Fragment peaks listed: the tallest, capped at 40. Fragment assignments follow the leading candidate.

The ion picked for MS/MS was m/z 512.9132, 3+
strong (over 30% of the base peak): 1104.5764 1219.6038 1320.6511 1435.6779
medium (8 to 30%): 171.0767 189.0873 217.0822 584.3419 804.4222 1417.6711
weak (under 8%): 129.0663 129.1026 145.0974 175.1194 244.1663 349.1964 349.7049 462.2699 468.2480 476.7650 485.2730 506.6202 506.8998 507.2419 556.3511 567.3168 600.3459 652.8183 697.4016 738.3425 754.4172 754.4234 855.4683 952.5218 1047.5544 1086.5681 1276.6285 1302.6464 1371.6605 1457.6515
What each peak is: 175.1194 y1; 462.2699 y4; 804.4222 y8; 1047.5544 y10; 1104.5764 y11; 1219.6038 y12; 1320.6511 y13; 1435.6779 y14; 217.0822 b2; 1086.5681 y11-H2O; 1302.6464 y13-H2O; 1417.6711 y14-H2O; 189.0873 a2; 507.2419 precursor-NH3^3+
Top hit: TDTDGSRPSSALSSR, very strong
Modified residues: none
Error: +0.1 ppm
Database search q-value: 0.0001
Order not fixed by the main ion series: S6-R7, P8-A11, L12-S14

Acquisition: Species in the dataset: Spodoptera frugiperda and Trichoplusia ni. The sample: strain: High Five; material: cells; extract: tryptic peptides, high pH reversed-phase prefractionated; method: MaxQuant Andromeda peak list, HCD FTMS. The proteins were cleaved with trypsin. The software merged each recognised isotope cluster into one peak at charge 1.